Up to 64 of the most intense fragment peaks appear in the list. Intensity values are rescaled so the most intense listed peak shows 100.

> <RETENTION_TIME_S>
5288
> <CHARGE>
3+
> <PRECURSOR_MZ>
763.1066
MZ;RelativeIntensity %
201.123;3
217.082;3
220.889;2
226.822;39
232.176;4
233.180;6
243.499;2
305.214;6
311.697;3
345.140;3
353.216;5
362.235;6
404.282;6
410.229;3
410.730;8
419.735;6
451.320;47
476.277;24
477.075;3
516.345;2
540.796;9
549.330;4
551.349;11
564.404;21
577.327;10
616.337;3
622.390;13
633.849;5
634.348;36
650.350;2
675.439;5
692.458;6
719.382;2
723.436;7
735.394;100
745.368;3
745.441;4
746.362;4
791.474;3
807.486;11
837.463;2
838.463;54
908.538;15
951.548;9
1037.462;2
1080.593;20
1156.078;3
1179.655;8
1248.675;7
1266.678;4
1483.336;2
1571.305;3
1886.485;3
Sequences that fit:
* [TMTpro]-VFATDLEVSLTDQIK[TMTpro] - 0.99
Elemental formula: C91[13C]14H173N19[15N]4O32
Theoretical neutral mass: 2286.2968 Da
Mass error: +0.5 ppm
Intensity explained: 46%
Backbone bonds with an ion: 14 of 14
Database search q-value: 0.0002
Protein: Beta sliding clamp (dnaN, Q6MRS0)
Residues: 44-58
Organism: Bdellovibrio bacteriovorus
Order not shown by the fragments: none
Peak labels: [(201.12, "int. SL"), (217.08, "int. TD"), (305.21, "tag ion"), (345.14, "int. TDQ"), (404.28, "b1"), (451.32, "y1"), (551.35, "b2"), (564.40, "y2"), (622.39, "b3"), (675.44, "y3-NH3"), (692.46, "y3"), (723.44, "b4"), (807.49, "y4"), (838.46, "b5"), (908.54, "y5"), (951.55, "b6"), (1080.59, "b7"), (1179.66, "b8"), (1248.68, "b9-H2O"), (1266.68, "b9")]

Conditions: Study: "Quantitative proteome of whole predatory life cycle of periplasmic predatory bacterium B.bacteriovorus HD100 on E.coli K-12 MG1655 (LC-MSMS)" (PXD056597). Taxon: Bdellovibrio bacteriovorus HD100. Cleaved with trypsin. MS used: Orbitrap Fusion Lumos.